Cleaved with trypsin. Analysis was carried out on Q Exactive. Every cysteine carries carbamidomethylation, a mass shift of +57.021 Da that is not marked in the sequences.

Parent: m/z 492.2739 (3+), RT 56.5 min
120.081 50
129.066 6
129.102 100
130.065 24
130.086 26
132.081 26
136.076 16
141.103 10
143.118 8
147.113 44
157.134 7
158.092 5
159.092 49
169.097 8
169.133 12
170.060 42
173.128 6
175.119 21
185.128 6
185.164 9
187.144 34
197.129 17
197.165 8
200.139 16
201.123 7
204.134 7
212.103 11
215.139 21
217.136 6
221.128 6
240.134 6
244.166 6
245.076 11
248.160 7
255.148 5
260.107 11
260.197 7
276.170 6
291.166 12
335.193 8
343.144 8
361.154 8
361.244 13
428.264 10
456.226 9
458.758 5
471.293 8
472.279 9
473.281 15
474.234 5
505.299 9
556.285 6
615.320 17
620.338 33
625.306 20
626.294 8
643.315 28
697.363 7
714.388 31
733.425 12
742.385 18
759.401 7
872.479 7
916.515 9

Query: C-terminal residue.
It is lysine (K).

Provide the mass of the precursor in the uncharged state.
From (m/z − 1.00728) × 3 we get 1473.800 Da.

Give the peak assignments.
147.11 -> y1 +K, 260.20 -> y2 +I, 361.24 -> y3 +T, 620.34 -> y5 +MQ, 733.43 -> y6 +L, 556.29 -> b5, 643.32 -> b6 +S, 742.39 -> b7 +V, 129.10 -> y1-H2O, 130.09 -> y1-NH3, 471.29 -> y4-H2O, 472.28 -> y4-NH3, 625.31 -> b6-H2O, 626.29 -> b6-NH3, 200.14 -> a2, 615.32 -> a6, 714.39 -> a7, 343.14 -> int. MQT-H2O, 361.15 -> int. MQT, 474.23 -> int. LMQT

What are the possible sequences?
NLRDGSVLMQTIK
Conf.: 99%

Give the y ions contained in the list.
y1, y2, y3, y5 and y6.

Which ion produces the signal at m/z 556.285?
What appears at m/z 556.285 is b5, namely the first 5 residues (NLRDG), charge 1+.